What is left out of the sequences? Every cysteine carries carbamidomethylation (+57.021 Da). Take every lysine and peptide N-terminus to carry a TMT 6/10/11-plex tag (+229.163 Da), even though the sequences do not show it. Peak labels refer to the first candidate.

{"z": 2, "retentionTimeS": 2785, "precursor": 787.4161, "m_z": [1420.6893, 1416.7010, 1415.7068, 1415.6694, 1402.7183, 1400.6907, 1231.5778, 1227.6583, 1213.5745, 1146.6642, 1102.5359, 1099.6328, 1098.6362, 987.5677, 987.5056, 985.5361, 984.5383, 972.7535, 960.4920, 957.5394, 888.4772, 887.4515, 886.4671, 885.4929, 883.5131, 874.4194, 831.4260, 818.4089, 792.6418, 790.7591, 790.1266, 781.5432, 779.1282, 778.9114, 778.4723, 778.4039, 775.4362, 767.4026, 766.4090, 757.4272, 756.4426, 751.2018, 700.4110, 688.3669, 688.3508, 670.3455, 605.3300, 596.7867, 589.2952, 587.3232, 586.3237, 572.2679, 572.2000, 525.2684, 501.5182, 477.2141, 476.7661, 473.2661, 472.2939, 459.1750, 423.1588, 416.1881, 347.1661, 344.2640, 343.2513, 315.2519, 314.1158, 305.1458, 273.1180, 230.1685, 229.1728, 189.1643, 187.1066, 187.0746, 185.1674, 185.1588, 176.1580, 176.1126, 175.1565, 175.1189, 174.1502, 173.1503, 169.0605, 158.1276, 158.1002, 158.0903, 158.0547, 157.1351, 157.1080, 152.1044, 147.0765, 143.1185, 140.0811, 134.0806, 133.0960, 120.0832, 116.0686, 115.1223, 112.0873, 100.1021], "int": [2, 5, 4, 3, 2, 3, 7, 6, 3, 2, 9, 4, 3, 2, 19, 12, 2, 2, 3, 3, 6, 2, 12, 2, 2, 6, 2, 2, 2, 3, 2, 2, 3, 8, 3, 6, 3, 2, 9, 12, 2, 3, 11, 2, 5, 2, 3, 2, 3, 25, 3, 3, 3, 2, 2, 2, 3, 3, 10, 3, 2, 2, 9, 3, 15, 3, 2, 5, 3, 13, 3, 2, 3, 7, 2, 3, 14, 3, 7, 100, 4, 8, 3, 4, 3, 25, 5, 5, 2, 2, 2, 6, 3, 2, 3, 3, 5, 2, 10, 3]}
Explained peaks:
y1	175.1189
y3	347.1661
y5	589.2952
y6	688.3669
y8	874.4194
y9	987.5056
y10	1102.5359
y11	1231.5778
b1	343.2513
b2	472.2939
b3	587.3232
b4	700.4110
b5	757.4272
b6	886.4671
b7	985.5361
b8	1098.6362
b9	1227.6583
y1-18	157.1080
y1-17	158.0903
y2-17	273.1180
y4-17	459.1750
y5-17	572.2679
y6-18	670.3455
y11-18	1213.5745
a7	957.5394
precursor-18^2	778.4039
precursor-17^2	778.9114
R-17 immonium	112.0873
intact tag	230.1685
b8 M+1	1099.6328
Proposed peptide: IEDLGEVLEGDR (99%)
Elemental formula: C64[13C]4H113N16[15N]O25
Calculated monoisotopic mass: 1572.8198 Da
Error: -1.4 ppm
Matched intensity: 59%
Bonds covered: 10 of 11
Order not shown by the fragments: G10-D11

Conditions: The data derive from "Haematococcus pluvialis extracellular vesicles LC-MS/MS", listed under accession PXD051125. Sample conditions: organism: Haematococcus pluvialis; material: extracellular vesicles from culture medium; treatment: high light (350 µmol/m2/s) and sodium acetate (45 mM) stress; extract: exosome protein extraction kit, tryptic peptides; method: TMT labelling, HPLC fractionation, LC-MS/MS. The enzyme used for digestion was trypsin.